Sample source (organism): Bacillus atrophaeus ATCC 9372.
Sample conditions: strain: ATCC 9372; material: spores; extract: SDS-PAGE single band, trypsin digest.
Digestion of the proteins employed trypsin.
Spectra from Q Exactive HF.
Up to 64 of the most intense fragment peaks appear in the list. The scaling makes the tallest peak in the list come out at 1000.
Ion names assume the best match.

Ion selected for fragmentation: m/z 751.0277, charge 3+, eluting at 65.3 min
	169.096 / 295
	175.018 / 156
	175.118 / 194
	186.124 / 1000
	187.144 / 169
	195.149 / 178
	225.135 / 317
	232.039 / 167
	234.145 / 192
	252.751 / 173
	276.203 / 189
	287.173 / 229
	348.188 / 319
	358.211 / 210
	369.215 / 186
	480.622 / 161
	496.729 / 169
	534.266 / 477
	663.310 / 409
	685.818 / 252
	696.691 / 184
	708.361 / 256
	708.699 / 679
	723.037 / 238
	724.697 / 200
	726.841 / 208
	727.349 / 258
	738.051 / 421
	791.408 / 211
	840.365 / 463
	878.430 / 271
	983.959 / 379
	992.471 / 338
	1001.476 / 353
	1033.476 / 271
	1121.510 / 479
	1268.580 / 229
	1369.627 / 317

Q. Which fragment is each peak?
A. {"y2 +SK": 234.145, "y3 +N": 348.188, "y4 +W": 534.266, "y5 +E": 663.310, "y6 +K": 791.408, "y7 +S": 878.430, "y8 +N": 992.471, "y9 +E": 1121.510, "y10 +F": 1268.580, "y11 +T": 1369.627, "y13++ +YM(+15.99)": 840.365, "y17++": 1033.476, "b2 +GK": 186.124, "b3 +T": 287.173, "b4 +A": 358.211, "y17-CH4SO++": 1001.476, "b2-NH3": 169.096}

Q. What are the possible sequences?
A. GKTATIYM(+15.99)TFENSKEWNSK, probability 0.99

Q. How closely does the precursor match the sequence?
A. Taking 751.0282 as the calculated m/z, the error equals -0.6 ppm.

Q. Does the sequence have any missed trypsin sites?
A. Missed cleavage count: 2; located after K2 and K14.